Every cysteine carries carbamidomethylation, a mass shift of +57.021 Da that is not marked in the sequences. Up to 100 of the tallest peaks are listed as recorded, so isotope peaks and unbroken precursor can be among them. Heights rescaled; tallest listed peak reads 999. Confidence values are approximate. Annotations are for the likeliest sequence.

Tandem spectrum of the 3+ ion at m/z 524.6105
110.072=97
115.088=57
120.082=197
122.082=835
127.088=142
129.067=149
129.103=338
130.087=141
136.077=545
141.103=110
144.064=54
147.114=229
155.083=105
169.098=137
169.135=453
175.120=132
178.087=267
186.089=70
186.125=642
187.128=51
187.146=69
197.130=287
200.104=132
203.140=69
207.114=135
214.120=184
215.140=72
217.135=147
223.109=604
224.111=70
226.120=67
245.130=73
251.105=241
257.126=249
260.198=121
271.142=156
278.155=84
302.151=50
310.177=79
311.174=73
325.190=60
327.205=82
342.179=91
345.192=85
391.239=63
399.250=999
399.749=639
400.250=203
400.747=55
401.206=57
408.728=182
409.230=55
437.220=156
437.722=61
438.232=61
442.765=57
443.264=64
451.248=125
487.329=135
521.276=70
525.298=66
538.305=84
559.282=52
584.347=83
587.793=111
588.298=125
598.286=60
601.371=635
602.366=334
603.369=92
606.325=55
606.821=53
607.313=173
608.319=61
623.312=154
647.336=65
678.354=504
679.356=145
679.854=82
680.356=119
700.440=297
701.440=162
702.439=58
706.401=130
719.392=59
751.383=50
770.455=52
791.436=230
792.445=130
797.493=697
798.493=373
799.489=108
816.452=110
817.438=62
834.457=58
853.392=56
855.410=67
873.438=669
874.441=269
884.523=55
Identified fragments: 147.114 = y1, 647.336 = y5, 873.438 = y7, 437.220 = y7++, 559.282 = y9++, 587.793 = y10++, 623.312 = y11++, 214.120 = b2, 327.205 = b3, 129.103 = y1-H2O, 130.087 = y1-NH3, 310.177 = b3-NH3, 438.232 = b5-NH3, 186.125 = a2, 120.082 = imm. F, 187.128 = a2 isotope, 437.722 = y7++ isotope, 588.298 = y10++ isotope, 874.441 = y7 isotope
Top hit: NVLAGPFPEENKEK (prob. 99%)
Formula: C70H110N18O23 | Precursor error: +6.7 ppm | Bonds covered: 7 of 13 | Precursor neutral mass: 1570.810 Da | Order not fixed by the main ion series: N1-V2, P6-F7, P8-E9, E10-E13

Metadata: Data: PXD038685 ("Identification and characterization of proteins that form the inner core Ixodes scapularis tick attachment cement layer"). Species listed for the study: Ixodes scapularis and Oryctolagus cuniculus. The study identifies proteins forming the inner core layer of Ixodes scapularis attachment cement, aiming to find targets whose disruption would prevent tick feeding. Cement was isolated by laser-capture microdissection from cryosections of rabbit skin biopsies at sites where adult female ticks had been attached for 6 h or 24 h, and proteins were identified by LC-MS/MS, with unfed tick mouthparts used for comparison. Recorded for this sample: extract: urea protein extract, trypsin digest. Digestion of the proteins employed trypsin. For these measurements the instrument was Q Exactive HF.